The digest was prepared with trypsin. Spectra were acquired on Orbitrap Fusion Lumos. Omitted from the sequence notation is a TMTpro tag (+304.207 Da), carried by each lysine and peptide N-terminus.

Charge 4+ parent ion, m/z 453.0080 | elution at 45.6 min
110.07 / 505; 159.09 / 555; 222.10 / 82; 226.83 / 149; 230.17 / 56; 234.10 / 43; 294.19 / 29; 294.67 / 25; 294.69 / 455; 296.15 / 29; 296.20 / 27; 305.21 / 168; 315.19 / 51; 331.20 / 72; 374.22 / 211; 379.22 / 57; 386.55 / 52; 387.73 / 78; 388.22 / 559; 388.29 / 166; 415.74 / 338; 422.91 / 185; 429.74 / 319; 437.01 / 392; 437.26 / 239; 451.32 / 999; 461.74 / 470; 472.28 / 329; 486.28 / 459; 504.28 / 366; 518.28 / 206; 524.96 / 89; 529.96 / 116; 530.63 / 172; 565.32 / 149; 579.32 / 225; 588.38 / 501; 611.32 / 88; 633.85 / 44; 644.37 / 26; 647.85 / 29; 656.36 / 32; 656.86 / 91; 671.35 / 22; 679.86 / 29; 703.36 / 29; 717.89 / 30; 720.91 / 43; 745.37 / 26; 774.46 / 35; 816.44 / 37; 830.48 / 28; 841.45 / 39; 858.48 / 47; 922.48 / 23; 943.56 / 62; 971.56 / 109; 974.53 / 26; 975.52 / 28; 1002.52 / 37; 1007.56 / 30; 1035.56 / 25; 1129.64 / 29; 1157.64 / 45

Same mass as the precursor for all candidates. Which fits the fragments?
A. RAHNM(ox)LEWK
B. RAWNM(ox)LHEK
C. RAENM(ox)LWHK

C fits best. The b and y ions that match come to 2 for A, 2 for B and 13 for C.

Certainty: 99%
Peaks accounted for:
451.32: y1
388.22: b4(2+)
159.09: imm W
110.07: imm H
588.38: y2
461.74: b5(2+)
294.69: y2(2+)
437.01: p-64(4+)
437.26: p-64(4+) iso1
518.28: b6(2+)
305.21: intact tag
971.56: b6-64
611.32: b7(2+)
387.73: y3(2+)
331.20: b3(2+)
379.22: b4-18(2+)
858.48: b5-64
1157.64: b7-64
774.46: y3
1007.56: a6
679.86: b8(2+)
644.37: b3-17
1035.56: b6
922.48: b5